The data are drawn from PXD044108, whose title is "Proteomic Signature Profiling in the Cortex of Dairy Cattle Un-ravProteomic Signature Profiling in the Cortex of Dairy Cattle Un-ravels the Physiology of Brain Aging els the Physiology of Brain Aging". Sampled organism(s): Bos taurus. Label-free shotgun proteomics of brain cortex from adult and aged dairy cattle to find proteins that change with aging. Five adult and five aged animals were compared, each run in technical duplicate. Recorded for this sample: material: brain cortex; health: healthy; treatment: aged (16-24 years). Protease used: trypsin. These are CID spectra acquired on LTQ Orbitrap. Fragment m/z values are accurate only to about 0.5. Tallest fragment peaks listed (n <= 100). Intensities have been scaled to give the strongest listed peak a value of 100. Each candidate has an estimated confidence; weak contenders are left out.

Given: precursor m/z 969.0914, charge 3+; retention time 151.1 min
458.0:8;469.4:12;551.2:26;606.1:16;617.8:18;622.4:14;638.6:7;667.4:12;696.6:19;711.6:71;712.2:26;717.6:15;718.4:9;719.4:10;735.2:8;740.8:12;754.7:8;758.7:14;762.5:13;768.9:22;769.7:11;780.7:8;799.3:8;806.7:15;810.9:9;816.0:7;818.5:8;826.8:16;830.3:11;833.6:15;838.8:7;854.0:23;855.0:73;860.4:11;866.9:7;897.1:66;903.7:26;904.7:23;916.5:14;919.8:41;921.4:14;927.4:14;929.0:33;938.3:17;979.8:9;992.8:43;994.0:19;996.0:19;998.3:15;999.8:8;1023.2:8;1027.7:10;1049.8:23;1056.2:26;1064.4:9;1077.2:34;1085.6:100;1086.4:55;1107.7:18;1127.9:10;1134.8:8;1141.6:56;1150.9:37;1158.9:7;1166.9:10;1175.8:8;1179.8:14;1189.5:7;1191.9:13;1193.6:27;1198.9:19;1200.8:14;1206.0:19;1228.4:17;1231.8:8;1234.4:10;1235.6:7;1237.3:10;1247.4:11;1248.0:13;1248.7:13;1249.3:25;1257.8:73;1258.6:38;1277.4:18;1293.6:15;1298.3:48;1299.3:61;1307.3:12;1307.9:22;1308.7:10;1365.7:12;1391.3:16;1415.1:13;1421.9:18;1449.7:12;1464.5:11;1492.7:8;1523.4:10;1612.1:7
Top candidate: MC(cam)VNTEWGAFGDDGALEDIRTEFDR at M+1 (fair)
Identified fragments: [(1085.6, "y19^2"), (1257.8, "y22^2"), (855.0, "y15^2"), (711.6, "y12^2"), (1299.3, "b23-H2O^2"), (992.8, "y18^2"), (768.9, "y13^2"), (606.1, "b5"), (1293.6, "y10"), (1200.8, "y21^2"), (921.4, "b7"), (927.4, "b17^2"), (667.4, "y5"), (1365.7, "b24^2"), (1307.3, "y23^2"), (735.2, "b6"), (838.8, "y22^3")]